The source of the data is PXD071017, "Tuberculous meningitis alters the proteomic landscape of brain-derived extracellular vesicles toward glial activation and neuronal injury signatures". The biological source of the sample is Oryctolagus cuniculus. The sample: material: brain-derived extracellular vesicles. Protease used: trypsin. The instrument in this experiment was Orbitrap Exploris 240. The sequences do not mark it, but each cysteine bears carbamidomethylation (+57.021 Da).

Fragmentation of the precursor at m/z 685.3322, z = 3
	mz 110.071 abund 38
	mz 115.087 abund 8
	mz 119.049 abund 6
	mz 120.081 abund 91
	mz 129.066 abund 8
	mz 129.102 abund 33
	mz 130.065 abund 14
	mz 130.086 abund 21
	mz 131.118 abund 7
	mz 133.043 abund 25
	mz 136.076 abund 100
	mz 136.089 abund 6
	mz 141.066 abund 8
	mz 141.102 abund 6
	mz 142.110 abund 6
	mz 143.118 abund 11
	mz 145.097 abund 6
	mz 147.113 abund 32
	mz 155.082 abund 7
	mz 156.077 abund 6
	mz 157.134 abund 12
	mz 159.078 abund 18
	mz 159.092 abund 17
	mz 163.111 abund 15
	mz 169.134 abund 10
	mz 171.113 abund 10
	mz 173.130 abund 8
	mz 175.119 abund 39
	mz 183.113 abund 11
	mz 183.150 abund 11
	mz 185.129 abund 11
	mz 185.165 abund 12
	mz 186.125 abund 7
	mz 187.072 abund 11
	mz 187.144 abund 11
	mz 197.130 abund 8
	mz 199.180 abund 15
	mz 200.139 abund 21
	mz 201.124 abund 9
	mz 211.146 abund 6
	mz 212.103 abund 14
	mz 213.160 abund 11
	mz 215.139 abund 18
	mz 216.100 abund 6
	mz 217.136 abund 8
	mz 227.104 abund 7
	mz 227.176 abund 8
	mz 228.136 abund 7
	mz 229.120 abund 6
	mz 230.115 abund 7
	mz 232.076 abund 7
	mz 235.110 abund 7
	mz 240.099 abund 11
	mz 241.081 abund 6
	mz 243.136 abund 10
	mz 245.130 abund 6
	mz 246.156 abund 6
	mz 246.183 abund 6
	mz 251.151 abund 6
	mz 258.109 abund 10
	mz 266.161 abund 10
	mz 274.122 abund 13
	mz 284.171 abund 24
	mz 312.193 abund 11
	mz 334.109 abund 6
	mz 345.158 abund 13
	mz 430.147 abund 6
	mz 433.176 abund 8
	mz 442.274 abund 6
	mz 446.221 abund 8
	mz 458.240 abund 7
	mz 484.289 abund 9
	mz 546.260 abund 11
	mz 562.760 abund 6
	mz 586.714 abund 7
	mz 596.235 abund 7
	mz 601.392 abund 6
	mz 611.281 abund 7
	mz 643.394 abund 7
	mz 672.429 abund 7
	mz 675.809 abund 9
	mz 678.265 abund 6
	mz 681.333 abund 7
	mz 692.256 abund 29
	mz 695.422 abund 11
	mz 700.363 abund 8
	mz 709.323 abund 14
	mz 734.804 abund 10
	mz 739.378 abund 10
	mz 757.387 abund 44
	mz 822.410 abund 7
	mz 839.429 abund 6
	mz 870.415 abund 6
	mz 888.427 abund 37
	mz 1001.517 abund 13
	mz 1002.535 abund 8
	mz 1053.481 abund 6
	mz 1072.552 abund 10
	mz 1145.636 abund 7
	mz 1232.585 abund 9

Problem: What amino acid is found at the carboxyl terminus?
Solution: The residue is lysine (K).

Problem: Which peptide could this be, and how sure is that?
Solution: YN(deam)SMVLICALMGSESLHK (high, 95%)

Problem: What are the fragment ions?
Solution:
110.071  immonium H
129.102  y1-H2O
130.086  y1-NH3
133.043  immonium C(cam)
136.076  immonium Y
147.113  y1
266.161  y2-H2O
284.171  y2
334.109  internal N(deam)SM
345.158  internal ICA
433.176  internal N(deam)SMV
484.289  y4
596.235  b5
681.333  a6
700.363  y6
709.323  b6
739.378  y7-H2O
757.387  y7
822.410  b7
870.415  y8-H2O
888.427  y8
1001.517  y9
1053.481  b9
1072.552  y10
1232.585  y11